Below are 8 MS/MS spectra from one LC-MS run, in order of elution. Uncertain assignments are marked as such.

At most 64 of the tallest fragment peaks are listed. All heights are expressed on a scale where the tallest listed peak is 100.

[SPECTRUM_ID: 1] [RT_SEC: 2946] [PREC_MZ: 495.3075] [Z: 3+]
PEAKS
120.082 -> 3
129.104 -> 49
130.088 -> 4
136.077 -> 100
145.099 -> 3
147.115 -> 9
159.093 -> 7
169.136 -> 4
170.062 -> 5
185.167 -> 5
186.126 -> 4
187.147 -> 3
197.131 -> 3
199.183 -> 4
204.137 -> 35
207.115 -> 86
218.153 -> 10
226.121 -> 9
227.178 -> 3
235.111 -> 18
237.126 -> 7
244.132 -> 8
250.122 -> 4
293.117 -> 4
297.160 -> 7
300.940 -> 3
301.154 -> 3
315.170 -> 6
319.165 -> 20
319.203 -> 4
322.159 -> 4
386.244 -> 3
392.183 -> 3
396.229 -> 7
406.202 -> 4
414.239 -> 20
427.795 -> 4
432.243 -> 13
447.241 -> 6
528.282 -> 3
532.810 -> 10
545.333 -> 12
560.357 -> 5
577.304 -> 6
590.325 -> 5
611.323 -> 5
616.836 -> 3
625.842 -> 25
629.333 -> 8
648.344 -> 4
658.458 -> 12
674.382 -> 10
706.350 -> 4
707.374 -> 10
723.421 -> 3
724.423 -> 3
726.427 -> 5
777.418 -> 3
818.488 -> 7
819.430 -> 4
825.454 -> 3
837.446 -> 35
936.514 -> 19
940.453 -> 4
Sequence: KNGVETPVLILTAK with an M+1 precursor
Match probability: 90%
Formula: C67H119N17O20 | Backbone bonds with an ion: 6 of 13 | Protein: Response regulator transcription factor (KII88_08830, A0AB35G0X4) | Taxon: Leuconostoc gelidum | Observed mass: 1482.901 Da (M+1 peak)
Fragment annotation: y1-H2O (129.104) | y1-NH3 (130.088) | y1 (147.115) | y2 (218.153) | b2-NH3 (226.121) | b6 2+ (315.170) | y3 (319.203) | y8 2+ (427.795) | b5 (528.282) | b6-H2O (611.323) | b6 (629.333) | y6 (658.458) | b8 (825.454)

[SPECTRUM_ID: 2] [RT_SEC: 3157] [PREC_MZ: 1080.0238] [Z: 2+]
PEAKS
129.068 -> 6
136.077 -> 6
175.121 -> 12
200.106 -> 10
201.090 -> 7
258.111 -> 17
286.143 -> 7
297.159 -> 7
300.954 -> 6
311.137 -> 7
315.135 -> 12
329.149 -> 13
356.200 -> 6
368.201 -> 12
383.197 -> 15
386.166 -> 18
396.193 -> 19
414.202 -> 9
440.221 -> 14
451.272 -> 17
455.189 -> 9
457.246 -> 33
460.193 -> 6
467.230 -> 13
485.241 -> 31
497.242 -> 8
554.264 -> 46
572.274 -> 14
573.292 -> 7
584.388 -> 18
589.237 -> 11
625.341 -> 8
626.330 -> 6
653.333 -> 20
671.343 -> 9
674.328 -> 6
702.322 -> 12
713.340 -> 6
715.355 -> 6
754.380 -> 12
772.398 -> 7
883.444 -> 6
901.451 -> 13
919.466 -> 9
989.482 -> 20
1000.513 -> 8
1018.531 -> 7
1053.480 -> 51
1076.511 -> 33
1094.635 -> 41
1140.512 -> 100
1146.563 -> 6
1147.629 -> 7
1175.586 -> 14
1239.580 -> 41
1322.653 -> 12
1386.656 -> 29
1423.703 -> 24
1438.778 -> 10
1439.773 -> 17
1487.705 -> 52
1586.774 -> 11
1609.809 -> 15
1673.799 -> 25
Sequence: AGAEGVSVTFVSPNEM[+15.9949]DYLR with an M+1 precursor
Match probability: 99%
Formula: C93H144N24O33S | Backbone bonds with an ion: 13 of 19 | Protein: DEAD-box ATP-dependent RNA helicase CshA (cshA, A0AB35FXF3) | Taxon: Leuconostoc gelidum | Observed mass: 2158.033 Da (M+1 peak)
Fragment annotation: b2 (129.068) | Y immonium (136.077) | y1 (175.121) | b3 (200.106) | internal AE (201.090) | internal GAE (258.111) | internal EGV (286.143) | b4-H2O (311.137) | internal GAEG (315.135) | b4 (329.149) | y3 (451.272) | a6 (457.246) | b6-H2O (467.230) | b6 (485.241) | b7-H2O (554.264) | b7 (572.274) | b8-H2O (653.333) | b8 (671.343) | y5 (713.340) | b9-H2O (754.380) | b9 (772.398) | b10-H2O (901.451) | b10 (919.466) | y8-CH4SO (989.482) | b11-H2O (1000.513) | b11 (1018.531) | y8 (1053.480) | y9-CH4SO (1076.511) | y9 (1140.512) | y10-CH4SO (1175.586) | y10 (1239.580) | y11-CH4SO (1322.653) | y11 (1386.656) | y12-CH4SO (1423.703) | y12 (1487.705) | y13 (1586.774) | y14-CH4SO (1609.809) | y14 (1673.799)

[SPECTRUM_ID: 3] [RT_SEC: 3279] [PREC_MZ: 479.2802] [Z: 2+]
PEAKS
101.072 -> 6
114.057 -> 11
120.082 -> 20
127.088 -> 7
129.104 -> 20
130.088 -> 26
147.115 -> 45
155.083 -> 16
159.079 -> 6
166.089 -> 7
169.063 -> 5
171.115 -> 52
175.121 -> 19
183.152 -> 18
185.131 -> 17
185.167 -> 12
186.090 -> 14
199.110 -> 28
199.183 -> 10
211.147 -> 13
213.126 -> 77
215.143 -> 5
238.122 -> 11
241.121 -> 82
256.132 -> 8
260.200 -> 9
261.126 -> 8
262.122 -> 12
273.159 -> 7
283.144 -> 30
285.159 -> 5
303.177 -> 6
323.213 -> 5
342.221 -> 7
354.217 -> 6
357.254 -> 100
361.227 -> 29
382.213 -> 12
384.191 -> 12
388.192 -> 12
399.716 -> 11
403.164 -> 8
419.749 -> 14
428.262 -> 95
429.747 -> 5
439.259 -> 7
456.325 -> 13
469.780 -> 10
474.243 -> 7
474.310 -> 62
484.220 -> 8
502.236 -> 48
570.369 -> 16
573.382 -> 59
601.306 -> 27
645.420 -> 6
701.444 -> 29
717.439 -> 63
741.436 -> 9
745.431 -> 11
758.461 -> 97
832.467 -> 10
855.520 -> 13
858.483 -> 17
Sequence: [+26.0157]-VDFNVPIK
Match probability: 85%
Backbone bonds with an ion: 7 of 7 | Observed mass: 956.546 Da
Fragment annotation: F immonium (120.082) | y1-H2O (129.104) | y1-NH3 (130.088) | y1 (147.115) | a2 (213.126) | b2 (241.121) | y2 (260.200) | y3 (357.254) | b3 (388.192) | y4 (456.325) | a4 (474.243) | b4-H2O (484.220) | b4 (502.236) | y5 (570.369) | b5 (601.306) | y6 (717.439) | y7 (832.467)

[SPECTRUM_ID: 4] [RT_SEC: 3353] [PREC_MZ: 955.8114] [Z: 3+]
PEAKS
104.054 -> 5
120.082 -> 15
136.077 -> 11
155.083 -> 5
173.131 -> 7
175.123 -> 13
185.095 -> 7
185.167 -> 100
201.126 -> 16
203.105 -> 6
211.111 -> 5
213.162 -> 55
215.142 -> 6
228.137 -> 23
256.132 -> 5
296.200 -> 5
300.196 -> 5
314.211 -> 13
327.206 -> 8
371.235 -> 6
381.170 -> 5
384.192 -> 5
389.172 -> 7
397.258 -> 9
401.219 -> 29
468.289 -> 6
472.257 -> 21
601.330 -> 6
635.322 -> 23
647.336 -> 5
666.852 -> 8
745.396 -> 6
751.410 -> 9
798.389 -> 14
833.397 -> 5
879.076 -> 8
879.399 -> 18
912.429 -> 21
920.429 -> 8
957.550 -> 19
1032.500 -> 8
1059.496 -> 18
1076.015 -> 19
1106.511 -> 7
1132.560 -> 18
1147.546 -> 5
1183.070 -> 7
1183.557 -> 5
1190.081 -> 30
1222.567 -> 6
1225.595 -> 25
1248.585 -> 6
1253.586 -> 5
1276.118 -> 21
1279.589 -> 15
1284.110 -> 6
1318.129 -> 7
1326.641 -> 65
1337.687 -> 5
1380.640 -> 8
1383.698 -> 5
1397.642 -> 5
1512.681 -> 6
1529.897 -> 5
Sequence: VITTADISRPGLEMTGYFNYYAPER with an M+1 precursor
Match probability: 99%
Formula: C129H194N32O40S | Backbone bonds with an ion: 18 of 24 | Protein: HPr kinase/phosphorylase (hprK, A0AB35FYP4) | Taxon: Leuconostoc gelidum | Observed mass: 2864.412 Da (M+1 peak)
Fragment annotation: M immonium (104.054) | F immonium (120.082) | Y immonium (136.077) | internal PG (155.083) | internal IS-CO (173.131) | y1 (175.123) | internal TT-H2O (185.095) | a2 (185.167) | internal IS (201.126) | internal TT (203.105) | b2 (213.162) | internal IT (215.142) | b3-H2O (296.200) | b3 (314.211) | y3-NH3 (384.192) | internal TTAD (389.172) | y3 (401.219) | b5-H2O (468.289) | y4 (472.257) | b6 (601.330) | y5 (635.322) | y6 (798.389) | y7 (912.429) | b9 (957.550) | y17 2+ (1032.500) | y8 (1059.496) | y18 2+ (1076.015) | y19 2+ (1132.560) | y20 2+ (1190.081) | y9 (1222.567) | y21 2+ (1225.595) | y22 2+ (1276.118) | y10 (1279.589) | y23-NH3 2+ (1318.129) | y23 2+ (1326.641) | y11 (1380.640)

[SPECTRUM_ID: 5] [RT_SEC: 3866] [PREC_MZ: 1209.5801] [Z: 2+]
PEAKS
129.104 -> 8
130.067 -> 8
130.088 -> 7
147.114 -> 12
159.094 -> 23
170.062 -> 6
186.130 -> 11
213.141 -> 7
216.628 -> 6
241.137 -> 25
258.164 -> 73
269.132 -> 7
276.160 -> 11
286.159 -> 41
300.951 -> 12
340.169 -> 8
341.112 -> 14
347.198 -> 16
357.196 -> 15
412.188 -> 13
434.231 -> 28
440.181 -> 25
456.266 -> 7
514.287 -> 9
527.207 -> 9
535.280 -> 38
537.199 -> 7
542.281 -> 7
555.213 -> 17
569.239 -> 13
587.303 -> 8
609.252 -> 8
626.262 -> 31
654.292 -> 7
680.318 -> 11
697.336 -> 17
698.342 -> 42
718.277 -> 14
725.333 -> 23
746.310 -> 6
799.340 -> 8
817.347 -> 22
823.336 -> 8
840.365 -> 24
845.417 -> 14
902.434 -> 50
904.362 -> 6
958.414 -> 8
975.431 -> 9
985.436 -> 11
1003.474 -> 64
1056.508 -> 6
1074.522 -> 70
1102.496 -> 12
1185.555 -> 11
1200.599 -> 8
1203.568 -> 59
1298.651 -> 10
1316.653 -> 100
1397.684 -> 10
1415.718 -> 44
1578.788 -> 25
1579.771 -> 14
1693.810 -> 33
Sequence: WVAN[-17.0265]DGVDYVLEATGFYTSAEK
Match probability: 70%
Observed mass: 2417.146 Da
Fragment annotation: y1-H2O (129.104) | y1-NH3 (130.088) | y1 (147.114) | W immonium (159.094) | a2 (258.164) | y2 (276.160) | b2 (286.159) | internal AN[-17.0265]DG (341.112) | y3 (347.198) | b3 (357.196) | internal FYT (412.188) | y4 (434.231) | y5 (535.280) | b5 (569.239) | b6 (626.262) | a7 (697.336) | y6 (698.342) | b7 (725.333) | b8-NH3 (823.336) | b8 (840.365) | y7 (845.417) | y8 (902.434) | y9 (1003.474) | y10-H2O (1056.508) | y10 (1074.522) | b10 (1102.496) | y11-H2O (1185.555) | y11 (1203.568) | y12-H2O (1298.651) | y12 (1316.653) | y13 (1415.718) | y14 (1578.788) | y15 (1693.810)

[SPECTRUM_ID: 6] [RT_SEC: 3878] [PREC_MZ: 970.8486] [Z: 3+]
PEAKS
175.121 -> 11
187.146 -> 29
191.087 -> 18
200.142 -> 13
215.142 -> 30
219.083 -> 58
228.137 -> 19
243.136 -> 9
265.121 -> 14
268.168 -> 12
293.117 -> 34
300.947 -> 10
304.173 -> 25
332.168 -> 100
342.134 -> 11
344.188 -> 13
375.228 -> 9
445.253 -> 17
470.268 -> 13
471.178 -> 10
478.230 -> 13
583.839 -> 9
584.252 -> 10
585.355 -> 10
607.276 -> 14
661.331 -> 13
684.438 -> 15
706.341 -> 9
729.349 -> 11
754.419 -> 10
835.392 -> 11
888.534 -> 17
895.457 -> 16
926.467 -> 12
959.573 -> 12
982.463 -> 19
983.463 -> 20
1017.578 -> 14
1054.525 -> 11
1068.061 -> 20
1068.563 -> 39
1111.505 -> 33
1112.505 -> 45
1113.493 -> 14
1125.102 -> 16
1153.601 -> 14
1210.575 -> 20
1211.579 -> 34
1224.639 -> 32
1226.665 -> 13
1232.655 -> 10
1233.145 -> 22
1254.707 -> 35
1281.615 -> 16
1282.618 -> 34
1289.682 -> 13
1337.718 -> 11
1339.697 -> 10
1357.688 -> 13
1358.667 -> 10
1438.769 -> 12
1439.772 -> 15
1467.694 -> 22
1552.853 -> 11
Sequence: M[+15.9949]ALITDLPEDEILTIAVQGDHIELDK with an M+2 precursor
Match probability: 99%
Formula: C127H210N30O45S | Backbone bonds with an ion: 13 of 25 | Protein: Threonine--tRNA ligase (thrS, A0AB35FYD6) | Taxon: Leuconostoc gelidum | Observed mass: 2909.524 Da (M+2 peak)
Fragment annotation: a2 (191.087) | b2 (219.083) | b3-CH4SO (268.168) | a3 (304.173) | b3 (332.168) | internal PED (342.134) | y3 (375.228) | b4 (445.253) | internal PEDE (471.178) | b6 (661.331) | y6 (754.419) | y8 (926.467) | y9 (1054.525) | y19 2+ (1068.061) | y19 2+ isotope (1068.563) | y10 (1153.601) | y11 (1224.639) | y12 (1337.718) | y13 (1438.769) | y13 isotope (1439.772)

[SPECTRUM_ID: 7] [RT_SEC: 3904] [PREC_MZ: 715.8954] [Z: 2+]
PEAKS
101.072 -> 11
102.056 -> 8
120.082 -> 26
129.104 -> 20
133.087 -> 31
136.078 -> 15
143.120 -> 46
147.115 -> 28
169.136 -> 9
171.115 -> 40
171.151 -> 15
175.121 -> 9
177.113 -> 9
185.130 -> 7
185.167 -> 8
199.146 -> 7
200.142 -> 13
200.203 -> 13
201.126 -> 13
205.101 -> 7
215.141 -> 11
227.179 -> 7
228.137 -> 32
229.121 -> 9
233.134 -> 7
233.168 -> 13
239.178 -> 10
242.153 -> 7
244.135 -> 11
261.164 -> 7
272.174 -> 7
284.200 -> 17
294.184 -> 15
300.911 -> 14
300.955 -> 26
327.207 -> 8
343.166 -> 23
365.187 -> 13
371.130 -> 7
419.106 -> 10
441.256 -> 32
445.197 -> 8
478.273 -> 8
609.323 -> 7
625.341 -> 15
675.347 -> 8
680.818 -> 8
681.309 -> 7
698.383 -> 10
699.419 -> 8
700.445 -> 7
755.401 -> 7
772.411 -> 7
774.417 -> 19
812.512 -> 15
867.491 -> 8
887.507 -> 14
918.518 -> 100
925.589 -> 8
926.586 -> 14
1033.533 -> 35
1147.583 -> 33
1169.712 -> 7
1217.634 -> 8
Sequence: GLLNDPN[-17.0265]GLIFFK
Match probability: 70%
Observed mass: 1429.776 Da
Fragment annotation: F immonium (120.082) | y1-H2O (129.104) | a2 (143.120) | y1 (147.115) | b2 (171.115) | b3 (284.200) | y2 (294.184) | internal LND (343.166) | internal PN[-17.0265]GL (365.187) | y3 (441.256) | internal PN[-17.0265]GLI (478.273) | internal PN[-17.0265]GLIF (625.341) | y8 (918.518) | y10 (1147.583)

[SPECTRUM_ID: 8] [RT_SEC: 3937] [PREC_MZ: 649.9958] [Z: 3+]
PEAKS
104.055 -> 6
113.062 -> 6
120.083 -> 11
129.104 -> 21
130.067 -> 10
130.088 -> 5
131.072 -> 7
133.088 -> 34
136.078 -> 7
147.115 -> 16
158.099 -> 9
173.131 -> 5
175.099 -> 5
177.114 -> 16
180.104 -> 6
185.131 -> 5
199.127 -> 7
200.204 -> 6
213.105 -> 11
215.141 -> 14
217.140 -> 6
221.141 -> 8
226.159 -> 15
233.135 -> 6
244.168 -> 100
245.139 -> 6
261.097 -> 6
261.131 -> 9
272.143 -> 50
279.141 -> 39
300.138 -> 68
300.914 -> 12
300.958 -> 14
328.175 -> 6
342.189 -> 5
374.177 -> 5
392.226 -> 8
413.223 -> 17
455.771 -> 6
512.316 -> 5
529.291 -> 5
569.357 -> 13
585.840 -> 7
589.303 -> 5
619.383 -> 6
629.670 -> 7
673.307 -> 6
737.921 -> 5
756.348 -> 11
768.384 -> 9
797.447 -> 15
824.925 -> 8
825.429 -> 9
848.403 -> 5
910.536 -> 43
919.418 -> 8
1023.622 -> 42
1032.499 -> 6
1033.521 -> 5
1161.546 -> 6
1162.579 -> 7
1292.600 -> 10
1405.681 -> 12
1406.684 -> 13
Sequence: [+26.0157]-SWLMELAEEQFAKDPK
Match probability: 35%
Observed mass: 1946.966 Da
Fragment annotation: M immonium (104.055) | F immonium (120.083) | y1-H2O (129.104) | y1-NH3 (130.088) | y1 (147.115) | y3 2+ (180.104) | y2-H2O (226.159) | y2 (244.168) | a2 (272.143) | b2 (300.138) | internal LME (374.177) | b3 (413.223) | b5 (673.307) | y13 2+ (768.384) | y14 2+ (824.925) | y14 2+ isotope (825.429) | y10 (1162.579)

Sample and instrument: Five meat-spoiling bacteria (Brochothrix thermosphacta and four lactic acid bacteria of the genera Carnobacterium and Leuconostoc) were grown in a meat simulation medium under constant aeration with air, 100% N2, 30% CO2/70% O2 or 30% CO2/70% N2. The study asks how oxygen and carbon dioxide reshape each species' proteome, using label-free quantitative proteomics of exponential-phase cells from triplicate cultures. Cells lysed in 8 M urea by bead beating, reduced (DTT), alkylated (chloroacetamide), trypsin digested, desalted; nanoLC C18 50 min gradient on Q Exactive HF-X, DDA, HCD, positive mode, label-free quantification. Sample details: material: bacterial cells; medium: meat simulation medium; time: exponential growth phase. Protease used: trypsin. The peptide ions were fragmented by HCD; the mass spectrometer was Q Exactive HF-X.